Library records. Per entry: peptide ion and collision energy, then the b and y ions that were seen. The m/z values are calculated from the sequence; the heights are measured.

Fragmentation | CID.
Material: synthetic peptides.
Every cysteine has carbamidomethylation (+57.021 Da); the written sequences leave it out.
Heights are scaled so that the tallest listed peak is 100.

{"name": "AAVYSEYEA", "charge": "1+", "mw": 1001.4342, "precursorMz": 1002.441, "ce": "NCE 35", "peak_list": [[405.213,2,"b4"],[492.245,2,"b5"],[511.203,2,"y4"],[598.235,6,"y5"],[621.288,22,"b6"],[761.299,18,"y6"],[784.351,50,"b7"],[860.367,8,"y7"],[913.394,100,"b8"]]}

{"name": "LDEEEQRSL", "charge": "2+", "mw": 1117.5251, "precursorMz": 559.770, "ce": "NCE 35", "peak_list": [[219.134,27,"y2"],[229.118,38,"b2"],[316.672,8,"y5++"],[358.161,29,"b3"],[375.235,52,"y3"],[381.193,8,"y6++"],[445.714,27,"y7++"],[450.707,27,"b7++"],[487.203,65,"b4"],[494.223,86,"b8++"],[503.294,100,"y4"],[616.246,23,"b5"],[632.336,78,"y5"],[744.305,26,"b6"],[761.379,51,"y6"],[890.421,64,"y7"],[900.406,43,"b7"],[987.438,10,"b8"],[1005.448,22,"y8"]]}

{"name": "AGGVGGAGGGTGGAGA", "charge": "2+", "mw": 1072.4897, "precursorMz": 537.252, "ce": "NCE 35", "peak_list": [[186.087,9,"b3"],[218.114,4,"y3"],[275.135,7,"y4"],[285.156,25,"b4"],[332.156,21,"y5"],[342.177,19,"b5"],[399.199,12,"b6"],[433.204,12,"y6"],[470.236,81,"b7"],[490.226,22,"y7"],[527.257,9,"b8"],[547.247,27,"y8"],[584.279,14,"b9"],[604.269,87,"y9"],[641.300,12,"b10"],[675.306,14,"y10"],[732.327,25,"y11"],[742.348,29,"b11"],[789.349,64,"y12"],[799.369,14,"b12"],[856.391,14,"b13"],[888.417,9,"y13"],[927.428,100,"b14"],[945.438,1,"y14"],[984.449,11,"b15"]]}

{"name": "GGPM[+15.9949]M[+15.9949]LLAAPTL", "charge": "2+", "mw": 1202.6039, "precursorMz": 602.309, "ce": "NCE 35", "peak_list": [[233.150,4,"y2"],[330.202,63,"y3"],[359.138,2,"b4"],[401.239,67,"y4"],[472.277,48,"y5"],[506.174,5,"b5"],[585.361,18,"y6"],[619.258,11,"b6"],[698.445,5,"y7"],[732.342,73,"b7"],[803.379,100,"b8"],[845.480,4,"y8"],[874.416,91,"b9"],[971.469,1,"b10"],[1072.517,4,"b11"],[1089.568,1,"y10"]]}

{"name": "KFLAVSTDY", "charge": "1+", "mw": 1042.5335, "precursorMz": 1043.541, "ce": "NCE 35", "peak_list": [[389.255,4,"b3"],[460.292,10,"b4"],[485.188,3,"y4"],[559.360,56,"b5"],[584.256,3,"y5"],[646.392,17,"b6"],[655.293,4,"y6"],[747.440,25,"b7"],[768.377,6,"y7"],[862.467,100,"b8"],[915.446,7,"y8"]]}

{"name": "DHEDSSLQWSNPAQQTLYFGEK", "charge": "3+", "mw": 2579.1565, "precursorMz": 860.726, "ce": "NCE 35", "peak_list": [[333.177,14,"y3"],[382.136,1,"b3"],[480.245,30,"y4"],[493.253,2,"y8++"],[497.163,4,"b4"],[549.728,9,"b9++"],[557.282,4,"y9++"],[584.195,7,"b5"],[593.244,6,"b10++"],[641.327,100,"y11++"],[643.309,50,"y5"],[650.265,10,"b11++"],[671.227,10,"b6"],[698.349,31,"y12++"],[734.310,12,"b13++"],[741.865,17,"y13++"],[756.393,25,"y6"],[784.311,15,"b7"],[798.340,23,"b14++"],[834.904,46,"y14++"],[898.934,7,"y15++"],[912.369,58,"b8"],[955.476,5,"y16++"],[969.435,33,"b17++"],[985.499,30,"y8"],[998.992,3,"y17++"],[1042.508,20,"y18++"],[1050.967,33,"b18++"],[1098.449,16,"b9"],[1100.021,4,"y19++"],[1113.557,20,"y9"],[1124.501,31,"b19++"],[1153.011,2,"b20++"],[1164.543,2,"y20++"],[1184.595,7,"y10"],[1185.481,17,"b10"],[1217.533,14,"b21++"],[1281.647,46,"y11"],[1299.524,34,"b11"],[1395.690,11,"y12"],[1396.576,7,"b12"],[1467.614,3,"b13"],[1482.722,6,"y13"],[1668.802,1,"y14"]]}

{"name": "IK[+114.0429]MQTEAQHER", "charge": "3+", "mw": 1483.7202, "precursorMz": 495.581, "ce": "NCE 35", "peak_list": [[175.119,6,"y1"],[221.114,6,"y3++"],[285.143,2,"y4++"],[304.162,14,"y2"],[308.168,1,"b4++"],[320.662,18,"y5++"],[356.229,14,"b2"],[358.692,3,"b5++"],[385.183,3,"y6++"],[423.213,5,"b6++"],[435.707,14,"y7++"],[441.220,38,"y3"],[458.731,5,"b7++"],[487.270,8,"b3"],[522.761,1,"b8++"],[565.256,100,"y9++"],[569.279,21,"y4"],[591.290,6,"b9++"],[615.328,5,"b4"],[640.316,38,"y5"],[655.812,10,"b10++"],[686.325,49,"y10++"],[716.376,7,"b5"],[769.359,9,"y6"],[845.419,9,"b6"],[870.406,12,"y7"],[916.456,3,"b7"],[1044.514,1,"b8"]]}

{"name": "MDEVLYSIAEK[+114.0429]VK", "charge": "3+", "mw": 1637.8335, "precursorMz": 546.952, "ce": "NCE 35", "peak_list": [[244.663,3,"y3++"],[246.181,7,"y2"],[247.075,13,"b2"],[344.703,16,"y5++"],[376.117,6,"b3"],[401.245,19,"y6++"],[444.761,11,"y7++"],[475.186,7,"b4"],[488.319,23,"y3"],[526.293,14,"y8++"],[582.835,17,"y9++"],[588.270,11,"b5"],[617.362,55,"y4"],[632.369,10,"y10++"],[688.399,100,"y5"],[696.890,31,"y11++"],[697.337,53,"b11++"],[746.871,5,"b12++"],[751.333,15,"b6"],[754.404,55,"y12++"],[801.483,8,"y6"],[838.365,16,"b7"],[888.515,9,"y7"],[951.449,6,"b8"],[1022.486,1,"b9"],[1051.578,2,"y8"]]}

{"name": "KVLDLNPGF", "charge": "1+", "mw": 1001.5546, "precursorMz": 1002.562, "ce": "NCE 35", "peak_list": [[320.160,14,"y3"],[341.255,3,"b3"],[434.203,5,"y4"],[456.282,41,"b4"],[569.366,41,"b5"],[662.314,2,"y6"],[683.409,100,"b6"],[775.398,9,"y7"],[780.461,15,"b7"],[837.483,23,"b8"],[874.467,3,"y8"]]}